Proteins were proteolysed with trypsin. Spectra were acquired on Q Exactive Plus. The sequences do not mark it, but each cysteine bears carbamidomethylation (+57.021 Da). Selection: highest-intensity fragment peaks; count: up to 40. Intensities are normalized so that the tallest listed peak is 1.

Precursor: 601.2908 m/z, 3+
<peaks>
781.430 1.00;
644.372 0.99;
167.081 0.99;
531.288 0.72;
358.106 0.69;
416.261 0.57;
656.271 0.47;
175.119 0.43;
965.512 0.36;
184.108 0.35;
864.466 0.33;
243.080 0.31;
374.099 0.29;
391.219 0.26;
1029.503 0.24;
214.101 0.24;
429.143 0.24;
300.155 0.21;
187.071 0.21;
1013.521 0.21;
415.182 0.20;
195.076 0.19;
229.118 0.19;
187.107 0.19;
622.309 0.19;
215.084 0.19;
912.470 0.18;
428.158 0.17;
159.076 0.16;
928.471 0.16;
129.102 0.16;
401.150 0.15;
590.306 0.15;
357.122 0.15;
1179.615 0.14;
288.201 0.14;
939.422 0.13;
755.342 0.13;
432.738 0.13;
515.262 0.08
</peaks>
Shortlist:
  QMDAIDVTM(+15.99)HLDQLR, 99%
Modifications: oxidation on M9; Formula: C74H124N22O26S2; Calculated monoisotopic mass: 1800.8499 Da; Precursor mass error: +0.4 ppm; Explained intensity: 70%; Bonds covered: 9 of 14; Observed mass: 1800.851 Da
Peak annotations:
* 175.12 = y1
* 288.20 = y2
* 416.26 = y3
* 531.29 = y4
* 644.37 = y5
* 781.43 = y6
* 391.22 = y6²⁺
* 928.47 = y7
* 515.26 = y8²⁺
* 622.31 = y10²⁺
* 864.47 = y7-CH4SO
* 965.51 = y8-CH4SO
* 1179.62 = y10-CH4SO
* 590.31 = y10-CH4SO²⁺
* 243.08 = b2-NH3
* 357.12 = b3-H2O
* 358.11 = b3-NH3
* 428.16 = b4-H2O
* 429.14 = b4-NH3
* 656.27 = b6-H2O
* 755.34 = b7-H2O
* 159.08 = int DA-CO
* 187.07 = int DA
* 229.12 = int ID
* 300.16 = int DAI
* 415.18 = int DAID